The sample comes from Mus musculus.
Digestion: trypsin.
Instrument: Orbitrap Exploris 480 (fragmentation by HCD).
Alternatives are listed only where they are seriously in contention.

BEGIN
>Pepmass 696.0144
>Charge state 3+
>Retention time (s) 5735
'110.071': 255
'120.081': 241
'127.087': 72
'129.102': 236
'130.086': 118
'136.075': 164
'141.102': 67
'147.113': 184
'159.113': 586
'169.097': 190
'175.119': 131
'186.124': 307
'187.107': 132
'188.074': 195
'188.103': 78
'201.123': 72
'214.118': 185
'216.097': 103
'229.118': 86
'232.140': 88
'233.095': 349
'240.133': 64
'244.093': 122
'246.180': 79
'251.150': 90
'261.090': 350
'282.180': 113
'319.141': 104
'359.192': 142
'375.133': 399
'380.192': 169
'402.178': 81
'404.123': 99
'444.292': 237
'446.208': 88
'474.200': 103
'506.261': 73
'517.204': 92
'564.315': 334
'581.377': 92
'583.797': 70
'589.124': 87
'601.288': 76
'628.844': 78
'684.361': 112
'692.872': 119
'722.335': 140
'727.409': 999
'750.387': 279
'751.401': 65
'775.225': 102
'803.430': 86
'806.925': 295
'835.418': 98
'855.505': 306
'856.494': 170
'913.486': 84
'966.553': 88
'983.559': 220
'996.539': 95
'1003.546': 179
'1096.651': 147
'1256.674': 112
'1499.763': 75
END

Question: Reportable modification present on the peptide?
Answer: The answer is yes: carbamidomethylation on C8.

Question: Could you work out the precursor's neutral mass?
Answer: By the relation M = (m/z − 1.00728) × 3, M is 2085.021 Da.

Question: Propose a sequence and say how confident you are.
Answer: MENVIDQC(cam)LQKPADVIGR, strong, 90%

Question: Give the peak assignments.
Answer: 141.102 internal-PA-CO, 169.097 internal-PA, 175.119 y1, 201.123 internal-ID-CO, 216.097 internal-EN-CO, 229.118 internal-ID, 232.140 y2, 233.095 a2, 244.093 internal-EN, 261.090 b2, 375.133 b3, 402.178 internal-QC(cam)L, 404.123 internal-DQC(cam), 444.292 y4, 446.208 a4, 474.200 b4, 517.204 internal-IDQC(cam), 628.844 y11²⁺, 684.361 y12-NH3²⁺, 692.872 y12²⁺, 727.409 y7, 750.387 y13²⁺, 806.925 y14²⁺, 855.505 y8, 913.486 y16²⁺, 983.559 y9, 1096.651 y10, 1256.674 y11, 1499.763 y13
Looks chimeric with: VNDDLISEFPDK/2 at m/z 696.34, with 147.113 y1, 214.118 b2, 359.192 y3, 506.261 y4, 722.335 y6, 835.418 y7